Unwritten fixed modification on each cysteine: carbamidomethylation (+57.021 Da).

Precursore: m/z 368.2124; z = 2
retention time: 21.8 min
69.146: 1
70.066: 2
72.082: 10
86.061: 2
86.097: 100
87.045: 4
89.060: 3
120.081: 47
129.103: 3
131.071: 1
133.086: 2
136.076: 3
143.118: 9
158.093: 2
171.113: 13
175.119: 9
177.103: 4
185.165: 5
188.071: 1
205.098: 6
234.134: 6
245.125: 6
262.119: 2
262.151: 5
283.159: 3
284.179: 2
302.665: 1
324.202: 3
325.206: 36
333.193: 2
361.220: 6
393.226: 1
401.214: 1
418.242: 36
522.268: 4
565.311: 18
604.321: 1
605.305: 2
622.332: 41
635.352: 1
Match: LGFGVSR
How sure: 0.99
Error: +3.7 ppm
Share of listed intensity explained: 80%
Bond coverage: 6 of 6
Protein: Small ribosomal subunit protein uS4 (rpsD, A0A0S4KTV4)
Organism: Candidatus Nitrospira
Annotated peaks:
imm V 72.082
imm L/I 86.097
imm F 120.081
a2+ 143.118
y1-NH3+ 158.093
b2+ 171.113
y1+ 175.119
int(GF-CO) 177.103
int(GF) 205.098
y2-NH3+ 245.125
int(GFG) 262.119
y2+ 262.151
y5++ 283.159
y6-H2O++ 302.665
y3+ 361.220
y4-NH3+ 401.214
y4+ 418.242
y5+ 565.311
y6-H2O+ 604.321
y6-NH3+ 605.305
y6+ 622.332

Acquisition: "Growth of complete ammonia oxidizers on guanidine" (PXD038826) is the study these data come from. The sample was taken from Candidatus Nitrospira inopinata. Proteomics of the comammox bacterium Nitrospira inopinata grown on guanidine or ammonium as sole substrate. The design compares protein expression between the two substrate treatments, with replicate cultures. The proteins had been digested by trypsin. MS/MS on Q Exactive HF, fragmentation by HCD.